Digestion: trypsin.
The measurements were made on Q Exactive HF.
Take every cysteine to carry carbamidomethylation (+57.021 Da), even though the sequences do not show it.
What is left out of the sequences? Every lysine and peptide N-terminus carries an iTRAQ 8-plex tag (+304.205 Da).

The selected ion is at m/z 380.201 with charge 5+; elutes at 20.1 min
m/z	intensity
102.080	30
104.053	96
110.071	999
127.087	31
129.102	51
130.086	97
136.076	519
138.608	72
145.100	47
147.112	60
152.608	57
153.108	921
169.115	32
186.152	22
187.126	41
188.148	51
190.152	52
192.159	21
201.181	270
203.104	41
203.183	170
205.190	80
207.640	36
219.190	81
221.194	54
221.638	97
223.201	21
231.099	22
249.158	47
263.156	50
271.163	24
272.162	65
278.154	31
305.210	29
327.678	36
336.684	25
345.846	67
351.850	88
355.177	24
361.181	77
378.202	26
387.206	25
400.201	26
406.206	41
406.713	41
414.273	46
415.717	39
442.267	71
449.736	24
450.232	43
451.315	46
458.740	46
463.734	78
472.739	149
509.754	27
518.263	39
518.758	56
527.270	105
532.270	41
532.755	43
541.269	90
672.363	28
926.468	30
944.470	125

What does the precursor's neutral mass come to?
The expression (m/z − 1.00728) × 5 evaluates to 1895.969 Da.

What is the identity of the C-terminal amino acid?
Lysine (K)

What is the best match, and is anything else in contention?
HTETGNHYAMK (secure)

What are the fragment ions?
y(1) +K	451.315
b(1) +H	442.267
b(1)²⁺	221.638
b(2)²⁺ +T	272.162
b(3) +E	672.363
b(3)²⁺	336.684
b(4)²⁺ +T	387.206
b(5)²⁺ +G	415.717
b(6) +N	944.470
b(6)²⁺	472.739
b(7)²⁺ +H	541.269
b(7)³⁺	361.181
b(2)-H2O²⁺	263.156
b(3)-H2O²⁺	327.678
b(4)-H2O²⁺	378.202
b(5)-H2O²⁺	406.713
b(6)-H2O	926.468
b(6)-H2O²⁺	463.734
b(7)-H2O²⁺	532.270
b(7)-NH3²⁺	532.755
a(1)	414.273
internal TE-CO	203.104
internal TE	231.099
immonium M	104.053
immonium H	110.071
immonium Y	136.076
cleaved tag	305.210

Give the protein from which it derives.
cAMP-dependent protein kinase catalytic subunit alpha (A0A8C2RTF0), residues 55 to 65 (not unique: other genes encoding it, 3).

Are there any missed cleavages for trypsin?
No, none.